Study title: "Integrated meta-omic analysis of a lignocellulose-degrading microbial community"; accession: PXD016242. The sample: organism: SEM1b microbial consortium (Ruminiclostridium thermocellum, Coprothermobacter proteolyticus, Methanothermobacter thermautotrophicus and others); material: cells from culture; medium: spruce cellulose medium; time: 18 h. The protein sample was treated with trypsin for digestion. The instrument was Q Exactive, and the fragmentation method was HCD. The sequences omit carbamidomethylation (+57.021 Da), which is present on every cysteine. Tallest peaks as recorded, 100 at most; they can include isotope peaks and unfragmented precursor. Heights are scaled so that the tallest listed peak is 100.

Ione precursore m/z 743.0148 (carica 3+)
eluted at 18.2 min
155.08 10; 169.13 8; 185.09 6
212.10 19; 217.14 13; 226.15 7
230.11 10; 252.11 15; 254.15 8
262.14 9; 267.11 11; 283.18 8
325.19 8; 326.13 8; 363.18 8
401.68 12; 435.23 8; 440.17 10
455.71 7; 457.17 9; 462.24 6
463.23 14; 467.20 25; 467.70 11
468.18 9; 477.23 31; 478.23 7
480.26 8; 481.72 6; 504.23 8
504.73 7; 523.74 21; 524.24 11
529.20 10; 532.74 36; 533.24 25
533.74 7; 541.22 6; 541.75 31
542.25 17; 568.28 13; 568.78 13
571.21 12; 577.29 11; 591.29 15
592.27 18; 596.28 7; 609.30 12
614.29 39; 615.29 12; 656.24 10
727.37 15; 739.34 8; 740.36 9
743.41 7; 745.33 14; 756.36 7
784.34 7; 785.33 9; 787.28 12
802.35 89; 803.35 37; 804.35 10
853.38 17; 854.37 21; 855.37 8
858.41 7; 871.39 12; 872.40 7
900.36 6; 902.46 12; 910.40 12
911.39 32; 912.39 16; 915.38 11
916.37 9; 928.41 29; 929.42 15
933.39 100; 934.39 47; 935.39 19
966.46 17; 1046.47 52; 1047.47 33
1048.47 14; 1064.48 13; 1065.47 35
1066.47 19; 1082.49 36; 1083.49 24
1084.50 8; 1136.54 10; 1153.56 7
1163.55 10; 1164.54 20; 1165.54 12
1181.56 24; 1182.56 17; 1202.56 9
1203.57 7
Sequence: QTIHEFDGPGVIMGMHNTDK
Probability correct: 99%
Elemental formula: C95H147N27O31S2 | Theoretical neutral mass: 2226.0198 Da | Mass error: +1.3 ppm | Share of listed intensity explained: 86% | Backbone bonds with an ion: 16 of 19 | Taxon: Acetivibrio thermocellus | Observed mass: 2226.023 Da | Residues whose order the peaks leave open: Q1-T2, I3-H4, D19-K20
Assigned peaks: 262.14 -> y2, 363.18 -> y3, 477.23 -> y4, 614.29 -> y5, 745.33 -> y6, 802.35 -> y7, 401.68 -> y7^2, 933.39 -> y8, 467.20 -> y8^2, 1046.47 -> y9, 523.74 -> y9^2, 1202.56 -> y11, 230.11 -> b2, 480.26 -> b4, 609.30 -> b5, 756.36 -> b6, 871.39 -> b7, 928.41 -> b8, 1082.49 -> b10, 541.75 -> b10^2, 1181.56 -> b11, 591.29 -> b11^2, 596.28 -> y5-H2O, 784.34 -> y7-H2O, 915.38 -> y8-H2O, 916.37 -> y8-NH3, 212.10 -> b2-H2O, 325.19 -> b3-H2O, 462.24 -> b4-H2O, 463.23 -> b4-NH3, 592.27 -> b5-NH3, 739.34 -> b6-NH3, 853.38 -> b7-H2O, 854.37 -> b7-NH3, 910.40 -> b8-H2O, 911.39 -> b8-NH3, 455.71 -> b8-H2O^2, 504.23 -> b9-H2O^2, 1064.48 -> b10-H2O, 1065.47 -> b10-NH3, 532.74 -> b10-H2O^2, 1163.55 -> b11-H2O, 1164.54 -> b11-NH3, 1153.56 -> a11, 155.08 -> internal GP, 252.11 -> internal HN, 254.15 -> internal PGV, 267.11 -> internal HE, 326.13 -> internal GMH, 440.17 -> internal GMHN, 457.17 -> internal MGMH, 468.18 -> internal HNTD, 529.20 -> internal HEFD, 467.70 -> y8^2 isotope, 478.23 -> y4 isotope, 504.73 -> b9-H2O^2 isotope, 524.24 -> y9^2 isotope, 533.24 -> b10-H2O^2 isotope, 533.74 -> b10-H2O^2 2nd isotope, 542.25 -> b10^2 isotope, 615.29 -> y5 isotope, 803.35 -> y7 isotope, 804.35 -> y7 2nd isotope, 855.37 -> b7-NH3 isotope, 872.40 -> b7 isotope, 912.39 -> b8-NH3 isotope, 929.42 -> b8 isotope, 934.39 -> y8 isotope, 935.39 -> y8 2nd isotope, 1047.47 -> y9 isotope, 1048.47 -> y9 2nd isotope, 1066.47 -> b10-NH3 isotope, 1083.49 -> b10 isotope, 1084.50 -> b10 2nd isotope, 1165.54 -> b11-NH3 isotope, 1182.56 -> b11 isotope, 1203.57 -> y11 isotope